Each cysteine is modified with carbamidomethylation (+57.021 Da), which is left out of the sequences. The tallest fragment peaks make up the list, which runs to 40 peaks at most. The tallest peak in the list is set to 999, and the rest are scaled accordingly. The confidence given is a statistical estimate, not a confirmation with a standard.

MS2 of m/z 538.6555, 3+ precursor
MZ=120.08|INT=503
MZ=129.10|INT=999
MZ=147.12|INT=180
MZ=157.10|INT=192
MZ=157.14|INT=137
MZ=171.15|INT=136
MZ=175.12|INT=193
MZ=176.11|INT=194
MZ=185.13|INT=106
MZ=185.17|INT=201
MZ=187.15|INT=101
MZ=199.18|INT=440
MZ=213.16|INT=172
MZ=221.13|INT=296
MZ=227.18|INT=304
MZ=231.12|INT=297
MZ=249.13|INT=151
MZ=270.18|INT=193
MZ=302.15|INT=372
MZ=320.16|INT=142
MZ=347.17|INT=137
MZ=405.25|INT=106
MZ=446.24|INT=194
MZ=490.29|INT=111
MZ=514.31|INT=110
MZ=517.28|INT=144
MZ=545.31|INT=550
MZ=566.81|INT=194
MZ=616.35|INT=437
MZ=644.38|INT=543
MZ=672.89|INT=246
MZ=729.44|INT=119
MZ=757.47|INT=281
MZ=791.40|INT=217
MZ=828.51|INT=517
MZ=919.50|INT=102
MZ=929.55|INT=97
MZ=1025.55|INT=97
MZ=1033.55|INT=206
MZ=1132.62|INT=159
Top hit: GVIIVVNKWDTLEK - secure, 99%
Mods: none
Molecular formula: C75H124N18O21
Calculated monoisotopic mass: 1612.9188 Da
Mass error: +16.0 ppm
Intensity explained: 35%
Cleavages seen: 9 of 13
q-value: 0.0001
Annotation: 147.12 y1 | 490.29 y4 | 791.40 y6 | 919.50 y7 | 1033.55 y8 | 517.28 y8++ | 1132.62 y9 | 566.81 y9++ | 616.35 y10++ | 672.89 y11++ | 729.44 y12++ | 157.10 b2 | 270.18 b3 | 129.10 a2
Likely co-fragmented peptide: FTALVVVGDR, 2+, precursor 538.82. Ions: 175.12 y1 | 249.13 b2 | 320.16 b3 | 347.17 y3 | 446.24 y4 | 545.31 y5 | 644.38 y6 | 757.47 y7 | 828.51 y8 | 929.55 y9

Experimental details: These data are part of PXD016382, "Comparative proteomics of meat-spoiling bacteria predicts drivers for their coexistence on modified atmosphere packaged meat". Cleaved with trypsin. Which instrument and fragmentation? Q Exactive HF-X and HCD.